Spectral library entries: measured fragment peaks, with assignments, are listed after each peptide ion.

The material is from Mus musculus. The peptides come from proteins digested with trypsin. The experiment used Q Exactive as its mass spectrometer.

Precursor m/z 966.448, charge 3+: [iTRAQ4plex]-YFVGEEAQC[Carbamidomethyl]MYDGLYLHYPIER
104.053 13 imm M
110.071 43 imm H
120.081 18 imm F
133.043 18 imm C(cam)
136.076 54 imm Y
145.108 47 intact tag
149.599 11
149.610 14
149.619 38
149.641 32
149.652 18
159.092 20
169.133 19
175.119 100 y1
178.210 29
183.149 13 internal PI-CO
187.071 14 internal GE
211.144 13 internal PI
216.146 16
258.193 19
261.123 12 internal YP
270.110 12
273.134 19 internal HY-CO
280.179 11 a1
286.138 13 internal VGE
287.183 12
291.215 44
301.129 19 internal HY
308.173 34 b1
316.114 12 internal GEE
370.221 36
388.231 29
392.262 19
433.161 17
455.242 26 b2
473.319 11
483.307 17
497.272 18 y4-NH3
501.164 12
501.316 22
514.299 50 y4
554.311 38 b3
611.334 12 b4
612.386 11
677.361 26 y5
740.371 37 b5
752.376 19
814.422 24 y6
838.344 16
839.508 13
869.415 39 b6
912.408 12
913.404 18
927.507 12 y7
928.498 13
940.457 33 b7
1082.633 21
1090.567 14 y8
1261.669 15
1273.617 13
1319.619 19
1375.697 16 y11
1413.671 12
1526.679 13
Certainty: very high, 99%

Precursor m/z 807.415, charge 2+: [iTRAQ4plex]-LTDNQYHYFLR
110.071 58 imm H
120.081 12 imm F
136.076 28 imm Y
145.109 100 intact tag
158.056 16
158.092 13 y1-NH3
163.119 14
175.119 74 y1
202.131 11
228.184 12
230.198 19 a1
257.124 44
258.193 21 b1
261.123 8
271.176 12 y2-NH3
273.133 19
275.139 67
283.144 10
288.202 11 y2
291.214 99
301.129 36
315.215 9
320.159 21
348.236 9
372.155 14
378.247 13
388.268 12
402.210 32
404.192 11
404.298 39
430.187 11
435.270 24 y3
448.198 13 internal HYF
464.194 11 internal YHY
465.278 23
474.268 43 b3
494.754 9
508.750 9 b7^2
515.295 13
551.367 35
564.278 53
588.313 21 b4
598.334 28 y4
605.338 12
644.337 22
650.432 9
716.369 42 b5
718.370 9 y5-NH3
735.394 28 y5
759.306 15
764.480 41
790.460 8
794.439 9
872.391 8
879.432 26 b6
898.453 13 y6
1026.518 11 y7
1035.450 9
1123.532 15 y8-NH3
1140.557 53 y8
1255.578 15 y9
1356.632 30 y10
1453.690 9
1469.716 43
Certainty: very high, 99%

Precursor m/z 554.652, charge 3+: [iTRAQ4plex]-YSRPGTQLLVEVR
110.071 100
120.081 11
133.043 10
136.076 61 imm Y
145.108 24 intact tag
158.092 20 y1-NH3
162.091 9
163.118 7
175.119 89 y1
221.128 8
252.109 11
258.193 11
260.136 10
271.177 15
274.187 46 y2
275.175 18
282.167 11
288.203 38
290.154 9
291.215 30
301.129 16
303.170 8
345.701 11
348.236 8
375.164 14
387.220 8
401.218 11
410.223 8
417.245 36
435.269 14
444.273 12
453.749 9
460.755 10
467.746 25 b7^2
485.320 10
495.193 9
502.299 13 y4
510.283 23
524.289 33 b8^2
532.272 23
534.279 9 b3-NH3
561.226 9
579.300 11
580.830 24 b9^2
581.331 26 b9^2 iso1
605.377 15
615.383 14 y5
677.894 10 y12^2
680.302 12
695.333 17
708.295 27
728.467 12 y6
734.421 23
741.347 9
759.426 42
818.437 15
821.377 8
842.404 16
849.448 19
943.454 18
963.493 7
964.474 47
965.502 36
1111.649 11 y10
Certainty: very high, 99%